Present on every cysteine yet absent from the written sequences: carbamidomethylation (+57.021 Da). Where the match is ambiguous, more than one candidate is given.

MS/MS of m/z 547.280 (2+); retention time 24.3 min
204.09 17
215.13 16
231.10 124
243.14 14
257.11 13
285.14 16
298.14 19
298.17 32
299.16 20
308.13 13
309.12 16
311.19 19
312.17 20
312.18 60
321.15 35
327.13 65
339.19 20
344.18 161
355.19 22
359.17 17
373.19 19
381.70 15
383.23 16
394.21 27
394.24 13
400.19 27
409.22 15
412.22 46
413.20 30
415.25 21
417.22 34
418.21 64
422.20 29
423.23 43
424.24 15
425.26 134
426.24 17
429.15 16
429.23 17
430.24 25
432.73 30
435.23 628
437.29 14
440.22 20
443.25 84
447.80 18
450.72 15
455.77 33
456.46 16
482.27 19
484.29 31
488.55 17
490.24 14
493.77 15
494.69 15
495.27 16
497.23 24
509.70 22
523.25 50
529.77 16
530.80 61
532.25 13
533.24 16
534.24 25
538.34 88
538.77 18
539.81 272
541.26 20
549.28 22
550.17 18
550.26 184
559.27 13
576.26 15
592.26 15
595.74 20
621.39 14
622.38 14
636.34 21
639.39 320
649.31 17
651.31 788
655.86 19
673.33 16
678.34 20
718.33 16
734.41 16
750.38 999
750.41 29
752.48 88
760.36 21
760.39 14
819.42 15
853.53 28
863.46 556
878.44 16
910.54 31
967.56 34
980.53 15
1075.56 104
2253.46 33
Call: TEIVTDPYR
Certainty: almost certain, 99%
Molecular formula: C48H76N12O17 | Monoisotopic mass: 1092.5451 Da | Matched intensity: 59% | Bond coverage: 5 of 8 | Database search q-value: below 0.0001 | Source protein: Release factor glutamine methyltransferase (prmC, Q9A9T7) | Protein positions: 41-49 | Taxon: Caulobacter vibrioides | Precursor neutral mass: 1092.545 Da
What each peak is: 231.10 = b2, 321.15 = y2-NH3, 344.18 = b3, 413.20 = int. VTDP, 417.22 = y3-H2O, 418.21 = y3-NH3, 423.23 = y7-H2O^2, 429.23 = int. IVTD, 435.23 = y3, 443.25 = b4, 532.25 = y4-H2O, 533.24 = y4-NH3, 538.77 = p-NH3^2, 550.26 = y4, 651.31 = y5, 750.38 = y6, 863.46 = y7

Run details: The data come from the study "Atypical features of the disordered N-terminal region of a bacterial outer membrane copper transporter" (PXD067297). In terms of species, the sample is from Caulobacter vibrioides NA1000. Experimental condition: strain: NA1000; medium: PYE. The sample was digested using trypsin. What were the spectra measured on? timsTOF Pro.